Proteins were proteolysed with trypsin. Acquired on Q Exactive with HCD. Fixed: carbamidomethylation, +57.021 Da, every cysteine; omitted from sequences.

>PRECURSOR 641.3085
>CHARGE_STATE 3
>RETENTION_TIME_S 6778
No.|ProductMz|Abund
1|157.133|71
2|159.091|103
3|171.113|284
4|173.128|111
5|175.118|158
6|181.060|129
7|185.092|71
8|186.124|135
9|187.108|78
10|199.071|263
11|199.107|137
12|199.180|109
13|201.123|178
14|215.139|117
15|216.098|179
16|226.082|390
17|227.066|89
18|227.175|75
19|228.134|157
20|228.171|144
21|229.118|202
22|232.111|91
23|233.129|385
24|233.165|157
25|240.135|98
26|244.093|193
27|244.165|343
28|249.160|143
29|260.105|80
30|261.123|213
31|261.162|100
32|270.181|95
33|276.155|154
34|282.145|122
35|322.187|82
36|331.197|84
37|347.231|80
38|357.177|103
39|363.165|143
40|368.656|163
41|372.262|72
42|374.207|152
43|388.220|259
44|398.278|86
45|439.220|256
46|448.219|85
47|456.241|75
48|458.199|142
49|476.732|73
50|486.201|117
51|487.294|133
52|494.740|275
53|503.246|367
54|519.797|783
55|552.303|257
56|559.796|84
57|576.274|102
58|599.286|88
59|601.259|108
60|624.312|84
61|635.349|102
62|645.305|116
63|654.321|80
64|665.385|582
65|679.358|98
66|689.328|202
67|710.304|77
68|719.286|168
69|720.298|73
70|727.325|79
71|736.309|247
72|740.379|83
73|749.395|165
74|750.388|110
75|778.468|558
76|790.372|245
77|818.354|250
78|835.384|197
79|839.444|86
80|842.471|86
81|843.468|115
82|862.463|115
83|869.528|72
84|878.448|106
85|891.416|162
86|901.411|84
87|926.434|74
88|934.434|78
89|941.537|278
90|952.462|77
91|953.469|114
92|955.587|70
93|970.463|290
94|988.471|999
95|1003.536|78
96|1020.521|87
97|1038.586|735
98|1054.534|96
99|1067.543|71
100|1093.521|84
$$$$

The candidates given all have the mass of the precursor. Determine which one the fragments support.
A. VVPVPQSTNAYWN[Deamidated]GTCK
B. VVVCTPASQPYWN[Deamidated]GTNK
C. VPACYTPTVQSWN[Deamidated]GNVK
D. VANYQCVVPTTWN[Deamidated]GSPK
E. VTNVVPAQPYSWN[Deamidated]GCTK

D, i.e. VANYQCVVPTTWN[Deamidated]GSPK. For the b and y ions, the match counts are 0 for A, 0 for B, 0 for C, 15 for D and 1 for E.

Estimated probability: 99%
Peaks accounted for:
| m/z | ion |
|---|---|
| 159.091 | imm(W) |
| 171.113 | b2 |
| 244.165 | y2 |
| 331.197 | y3 |
| 388.220 | y4 |
| 448.219 | b4 |
| 494.740 | y9++ |
| 503.246 | y5 |
| 576.274 | b5 |
| 601.259 | internal PTTWN[Deamidated] |
| 689.328 | y6 |
| 719.286 | b6-NH3 |
| 736.309 | b6 |
| 790.372 | y7 |
| 818.354 | b7-NH3 |
| 835.384 | b7 |
| 891.416 | y8 |
| 934.434 | b8 |
| 970.463 | y9-H2O |
| 988.471 | y9 |